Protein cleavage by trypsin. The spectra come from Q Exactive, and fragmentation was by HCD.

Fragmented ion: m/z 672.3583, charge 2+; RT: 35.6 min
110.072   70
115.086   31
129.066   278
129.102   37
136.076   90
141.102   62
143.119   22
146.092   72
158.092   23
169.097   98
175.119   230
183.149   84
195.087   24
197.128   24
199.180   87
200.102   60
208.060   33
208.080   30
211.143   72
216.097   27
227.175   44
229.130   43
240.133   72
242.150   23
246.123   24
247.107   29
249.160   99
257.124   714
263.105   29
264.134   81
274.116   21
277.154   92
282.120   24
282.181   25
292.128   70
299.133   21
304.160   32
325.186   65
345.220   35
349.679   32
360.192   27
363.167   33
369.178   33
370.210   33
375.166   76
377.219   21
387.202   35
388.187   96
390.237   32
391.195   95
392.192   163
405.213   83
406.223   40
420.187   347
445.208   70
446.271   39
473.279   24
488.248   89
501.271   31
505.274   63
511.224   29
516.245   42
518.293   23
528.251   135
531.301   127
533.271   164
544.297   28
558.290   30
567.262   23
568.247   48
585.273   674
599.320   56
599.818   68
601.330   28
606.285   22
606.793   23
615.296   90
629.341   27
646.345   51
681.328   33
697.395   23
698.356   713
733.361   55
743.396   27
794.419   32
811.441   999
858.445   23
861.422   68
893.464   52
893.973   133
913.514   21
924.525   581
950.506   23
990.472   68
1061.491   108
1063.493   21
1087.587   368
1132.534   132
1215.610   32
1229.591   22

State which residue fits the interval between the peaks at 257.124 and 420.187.
The spacing of 163.063 matches tyrosine (Y), whose residue mass is 163.063.

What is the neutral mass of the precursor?
First m/z − 1.00728, then × 2: 1342.702 Da.

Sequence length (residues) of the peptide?
A total of 12 residues.

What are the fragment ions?
175.12 y1, 304.16 y2, 391.20 y3, 528.25 y4, 585.27 y5, 698.36 y6, 349.68 y6²⁺, 811.44 y7, 406.22 y7²⁺, 924.53 y8, 1087.59 y9, 544.30 y9²⁺, 129.07 b2, 257.12 b3, 420.19 b4, 533.27 b5, 158.09 y1-NH3, 511.22 y4-NH3, 567.26 y5-H2O, 568.25 y5-NH3, 681.33 y6-NH3, 794.42 y7-NH3, 599.32 y10-H2O²⁺, 599.82 y10-NH3²⁺, 516.25 b5-NH3, 229.13 a3, 392.19 a4, 505.27 a5, 195.09 int GH, 199.18 int II-CO, 200.10 int AQ, 227.18 int II, 249.16 int YI-CO, 264.13 int QY-CO, 277.15 int YI, 282.12 int GHS, 292.13 int QY, 363.17 int AQY, 390.24 int YII, 405.21 int QYI, 518.29 int QYII, 110.07 imm(H), 136.08 imm(Y)

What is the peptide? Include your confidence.
GAQYIIIGHSER
How sure: 99%

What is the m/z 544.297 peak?
m/z 544.297 represents y9²⁺, namely the last 9 residues (YIIIGHSER), charge 2+.

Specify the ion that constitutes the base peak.
The peak at m/z 811.441 belongs to y7, i.e. the last 7 residues (IIGHSER), charge 1+.

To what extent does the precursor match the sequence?
+2.0 ppm, based on a calculated m/z of 672.3570.